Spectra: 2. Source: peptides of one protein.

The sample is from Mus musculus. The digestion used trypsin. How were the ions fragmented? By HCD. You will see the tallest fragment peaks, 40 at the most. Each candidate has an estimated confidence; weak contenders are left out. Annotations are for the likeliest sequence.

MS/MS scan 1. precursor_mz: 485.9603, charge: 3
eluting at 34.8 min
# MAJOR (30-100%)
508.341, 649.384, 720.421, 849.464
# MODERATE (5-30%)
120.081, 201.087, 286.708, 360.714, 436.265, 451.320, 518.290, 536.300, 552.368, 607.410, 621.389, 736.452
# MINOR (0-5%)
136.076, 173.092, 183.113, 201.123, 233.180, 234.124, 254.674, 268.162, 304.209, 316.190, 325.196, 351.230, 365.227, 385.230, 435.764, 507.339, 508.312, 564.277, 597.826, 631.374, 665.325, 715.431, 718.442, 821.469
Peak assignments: internal-AE-CO 173.092; internal-SI-H2O 183.113; internal-AE 201.087; internal-SI 201.123; y2++ 254.674; y3++ 304.209; y1 451.320; y2 508.341; b3-H2O 518.290; b3 536.300; y3 607.410; a4 621.389; b4-H2O 631.374; b4 649.384; y4-H2O 718.442; b5 720.421; y4 736.452; a6 821.469; b6 849.464
Top candidate: (tmtpro)-SGSIAEVGK(tmtpro) (confidence 99%)

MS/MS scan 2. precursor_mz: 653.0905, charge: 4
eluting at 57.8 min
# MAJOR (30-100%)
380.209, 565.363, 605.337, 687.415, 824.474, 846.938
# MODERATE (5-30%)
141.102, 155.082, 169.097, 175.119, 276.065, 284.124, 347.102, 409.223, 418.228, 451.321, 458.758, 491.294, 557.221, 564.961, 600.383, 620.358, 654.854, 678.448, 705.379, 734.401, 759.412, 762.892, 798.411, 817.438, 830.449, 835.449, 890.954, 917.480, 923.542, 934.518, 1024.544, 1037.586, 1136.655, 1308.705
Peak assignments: internal-PA-CO 141.102; internal-PG 155.082; internal-PA 169.097; y1 175.119; internal-PAD 284.124; b1 491.294; internal-PADTGD 557.221; y17+++ 564.961; y6 600.383; b2 605.337; y13++ 654.854; y7 687.415; y14++ 705.379; b4 759.412; y15++ 762.892; y16++ 798.411; y8 824.474; b5 830.449; y17++ 846.938; b6 917.480; y9 923.542; y10 1037.586; y11 1136.655; y13 1308.705
Top candidate: (tmtpro)-WNPGASPADTGDVNVHSGIIAAR (confidence 99%)

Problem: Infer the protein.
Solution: Glycogen debranching enzyme (Agl, F8VPN4).